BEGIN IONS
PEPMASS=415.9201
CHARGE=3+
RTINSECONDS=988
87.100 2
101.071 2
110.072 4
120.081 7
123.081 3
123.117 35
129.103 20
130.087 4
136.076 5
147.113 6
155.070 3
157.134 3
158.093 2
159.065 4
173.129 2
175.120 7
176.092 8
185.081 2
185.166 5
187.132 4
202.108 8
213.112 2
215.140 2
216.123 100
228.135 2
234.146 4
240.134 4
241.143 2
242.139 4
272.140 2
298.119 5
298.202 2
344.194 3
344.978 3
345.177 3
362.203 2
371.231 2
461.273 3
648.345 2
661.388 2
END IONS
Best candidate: IEKLTSLVQSK
How sure: very likely, 90%
Other candidates: n/a
Elemental formula: C55H100N14O18
Precursor error: +3.6 ppm
Matched intensity: 19%
Cleavages seen: 6 of 10
Source protein: Peptidase M48 domain-containing protein (NITMOv2_1069, A0A0K2G986)
Location: 268-278
Taxon: Nitrospira moscoviensis
Measured neutral mass: 1244.738 Da
Residues whose order the peaks leave open: I1-K3, L4-T5, S6-L7
Marked peaks: 147.113 = y(1), 234.146 = y(2), 362.203 = y(3), 461.273 = y(4), 661.388 = y(6), 371.231 = b(3), 129.103 = y(1)-H2O, 130.087 = y(1)-NH3, 344.194 = y(3)-H2O, 345.177 = y(3)-NH3, 215.140 = a(2), 101.071 = Imm-Q

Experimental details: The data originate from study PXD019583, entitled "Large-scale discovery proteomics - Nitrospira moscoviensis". Biological source: Nitrospira moscoviensis. The sample: strain: M-1; genome: NZ_CP011801.1; material: cells; medium: NOB mineral salts medium with nitrite; setting: membrane bioreactor, steady state; extract: membrane protein fraction (DDM solubilised). Peptides were produced with trypsin as the protease. Which instrument? Q Exactive.